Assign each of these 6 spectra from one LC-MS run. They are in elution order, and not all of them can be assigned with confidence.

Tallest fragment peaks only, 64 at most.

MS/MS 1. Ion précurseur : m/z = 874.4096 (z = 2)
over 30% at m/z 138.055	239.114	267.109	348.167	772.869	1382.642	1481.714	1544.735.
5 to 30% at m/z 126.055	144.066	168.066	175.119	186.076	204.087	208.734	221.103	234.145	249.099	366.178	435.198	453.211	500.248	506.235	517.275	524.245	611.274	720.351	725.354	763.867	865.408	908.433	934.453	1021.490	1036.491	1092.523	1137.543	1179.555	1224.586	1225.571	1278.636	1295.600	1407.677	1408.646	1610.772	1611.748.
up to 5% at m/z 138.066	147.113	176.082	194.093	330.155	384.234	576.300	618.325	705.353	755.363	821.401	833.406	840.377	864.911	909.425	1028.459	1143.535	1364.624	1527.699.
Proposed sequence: HEVSASTQSTPASSR plus O-linked sugar of composition HexNAc1 (+203.079 Da), site not determined - probable
Precursor neutral mass: 1746.805 Da
Interpreted peaks: {"b2": 267.109, "HexNAc fragment oxonium": 138.055, "b3-H2O": 348.167, "Y0": 1544.735, "a2": 239.114, "Y0++": 772.869, "b3": 366.178, "HexNAc oxonium": 204.087, "b2-H2O": 249.099, "y13": 1278.636, "HexNAc-2H2O oxonium": 168.066, "HexNAc-H2O oxonium": 186.076, "y12": 1179.555, "HexNAc fragment oxonium": 144.066, "y5": 517.275, "y5-NH3": 500.248, "y1": 175.119, "y14": 1407.677, "y10": 1021.490, "b4": 453.211, "b5": 524.245, "y11": 1092.523, "b5-H2O": 506.235, "y9": 934.453, "b4-H2O": 435.198, "b6": 611.274, "b10": 1028.459, "y7": 705.353, "y8": 833.406, "b8": 840.377, "y6": 618.325}

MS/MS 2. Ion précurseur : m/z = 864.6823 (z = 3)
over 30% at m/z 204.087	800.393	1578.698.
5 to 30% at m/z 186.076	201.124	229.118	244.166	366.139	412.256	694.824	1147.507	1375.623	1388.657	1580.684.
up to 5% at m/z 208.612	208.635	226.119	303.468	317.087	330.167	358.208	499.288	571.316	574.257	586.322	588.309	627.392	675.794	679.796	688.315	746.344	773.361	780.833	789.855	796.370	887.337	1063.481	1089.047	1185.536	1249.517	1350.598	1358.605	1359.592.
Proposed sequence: VETGEN(HexNAc2Hex5)C(cam)SSPAPK - probable
Mass error: -2.4 ppm; Share of listed intensity explained: 66%; Cleavages seen: 6 of 12; Protein: Inositol 1,4,5-trisphosphate receptor (ITPR1, A0ABI7W0Q8); Precursor neutral mass: 2591.025 Da
Interpreted peaks: {"HexNAc oxonium": 204.087, "Y1": 1578.698, "HexNAc-H2O oxonium": 186.076, "Y0": 1375.623, "HexHexNAc oxonium": 366.139, "y2": 244.166, "y4": 412.256, "b2": 229.118, "y11": 1147.507, "a2": 201.124, "y6": 586.322, "Y0++": 688.315, "y5": 499.288, "b3": 330.167, "Y1++": 789.855, "y11++": 574.257}

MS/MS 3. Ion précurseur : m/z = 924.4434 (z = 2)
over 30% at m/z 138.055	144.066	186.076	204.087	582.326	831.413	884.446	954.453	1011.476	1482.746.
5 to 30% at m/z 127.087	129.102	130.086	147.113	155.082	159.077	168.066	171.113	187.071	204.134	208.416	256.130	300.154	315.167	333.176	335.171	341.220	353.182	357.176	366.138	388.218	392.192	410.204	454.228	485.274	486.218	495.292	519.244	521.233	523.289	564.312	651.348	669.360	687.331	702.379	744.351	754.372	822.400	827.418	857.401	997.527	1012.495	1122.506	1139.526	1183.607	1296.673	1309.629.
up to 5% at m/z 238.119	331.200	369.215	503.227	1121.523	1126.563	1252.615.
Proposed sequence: ADLGEIGGTSPPGPSK and O-linked sugar of composition HexNAc1Hex1 (+365.132 Da), position not fixed by the fragments - probable
Precursor neutral mass: 1846.872 Da
Interpreted peaks: {"y6": 582.326, "HexNAc-H2O oxonium": 186.076, "HexNAc oxonium": 204.087, "Y0": 1482.746, "HexNAc fragment oxonium": 138.055, "y10": 884.446, "HexNAc fragment oxonium": 144.066, "HexNAc-2H2O oxonium": 168.066, "y7": 669.360, "y11": 997.527, "b3": 300.154, "y1-H2O": 129.102, "int. PG": 155.082, "y7-H2O": 651.348, "b2": 187.071, "b5": 486.218, "y13": 1183.607, "y5": 485.274, "y9": 827.418, "y1": 147.113, "y14": 1296.673, "HexHexNAc oxonium": 366.138, "int. LG": 171.113, "int. PG-CO": 127.087, "y6-H2O": 564.312, "y1-NH3": 130.086, "a2": 159.077, "y4": 388.218, "b4": 357.176, "y3": 331.200, "y12": 1126.563}

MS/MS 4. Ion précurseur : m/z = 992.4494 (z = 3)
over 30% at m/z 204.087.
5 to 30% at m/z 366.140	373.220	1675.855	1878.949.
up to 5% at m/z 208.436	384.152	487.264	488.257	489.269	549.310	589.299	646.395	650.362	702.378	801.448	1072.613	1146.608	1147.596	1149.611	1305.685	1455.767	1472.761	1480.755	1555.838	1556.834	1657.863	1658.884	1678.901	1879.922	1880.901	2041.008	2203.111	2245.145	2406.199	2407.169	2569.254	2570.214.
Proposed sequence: AN(HexNAc5Hex3)NTGTLVITDPTR selected as M+1 - probable
Share of listed intensity explained: 78%; Cleavages seen: 5 of 13; Protein: Contactin-1 (CNTN1, A0ABI7YJX7); Precursor neutral mass: 2974.326 Da (M+1 peak)
Interpreted peaks: {"HexNAc oxonium": 204.087, "Y1": 1675.855, "y3": 373.220, "HexHexNAc oxonium": 366.140, "Y2": 1878.949, "y6": 702.378, "Y0": 1472.761, "y5": 589.299, "Y3": 2041.008, "y7": 801.448, "y10": 1072.613, "b4-NH3": 384.152}

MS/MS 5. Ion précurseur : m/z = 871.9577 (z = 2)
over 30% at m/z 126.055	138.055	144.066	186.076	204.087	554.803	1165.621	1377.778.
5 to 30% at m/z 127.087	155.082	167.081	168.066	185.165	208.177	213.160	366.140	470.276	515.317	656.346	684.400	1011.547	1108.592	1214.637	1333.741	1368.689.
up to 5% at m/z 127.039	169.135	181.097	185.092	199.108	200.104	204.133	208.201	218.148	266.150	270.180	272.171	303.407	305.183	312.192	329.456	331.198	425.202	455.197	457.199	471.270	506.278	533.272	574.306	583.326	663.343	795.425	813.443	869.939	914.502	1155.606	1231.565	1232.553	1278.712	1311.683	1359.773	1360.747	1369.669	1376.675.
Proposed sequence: VLGPPTETLPTPR with O-linked sugar of composition HexNAc1Hex1 (+365.132 Da); the site is not settled - probable
Precursor neutral mass: 1741.901 Da
Interpreted peaks: {"Y0": 1377.778, "HexNAc-H2O oxonium": 186.076, "HexNAc oxonium": 204.087, "HexNAc fragment oxonium": 138.055, "HexNAc fragment oxonium": 144.066, "y11": 1165.621, "y10++": 554.803, "y9": 1011.547, "HexNAc-2H2O oxonium": 168.066, "a2": 185.165, "int. GP": 155.082, "y4": 470.276, "int. GP-CO": 127.087, "y6": 684.400, "y10": 1108.592, "b2": 213.160, "HexHexNAc oxonium": 366.140, "y9++": 506.278, "y2": 272.171, "int. TLP": 312.192, "b3": 270.180, "int. PT": 199.108, "y12": 1278.712, "y8": 914.502, "y7": 813.443, "int. PT-H2O": 181.097, "int. PPTE": 425.202, "y11-H2O++": 574.306, "b8": 795.425}

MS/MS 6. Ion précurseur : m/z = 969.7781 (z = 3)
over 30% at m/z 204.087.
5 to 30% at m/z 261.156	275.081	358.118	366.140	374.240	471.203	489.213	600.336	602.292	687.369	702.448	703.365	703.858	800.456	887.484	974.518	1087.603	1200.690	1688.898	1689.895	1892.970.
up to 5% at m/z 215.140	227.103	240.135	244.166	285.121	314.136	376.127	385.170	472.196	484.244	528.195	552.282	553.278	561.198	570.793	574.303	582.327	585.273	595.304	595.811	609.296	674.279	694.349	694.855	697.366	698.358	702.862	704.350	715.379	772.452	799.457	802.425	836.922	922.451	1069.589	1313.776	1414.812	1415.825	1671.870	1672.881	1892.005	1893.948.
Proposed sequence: unassigned
Precursor neutral mass: 2906.312 Da

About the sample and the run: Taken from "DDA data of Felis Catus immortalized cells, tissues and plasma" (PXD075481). The sample comes from Felis catus. Resource study building a PeptideAtlas of the domestic cat proteome from immortalized feline cell lines, several tissues and serum using DDA proteomics. Tissues come from a single healthy cat, acquired as technical replicate runs; the aim is identification coverage, not comparison between groups. The digest was prepared with trypsin. Measured on Q Exactive HF (HCD).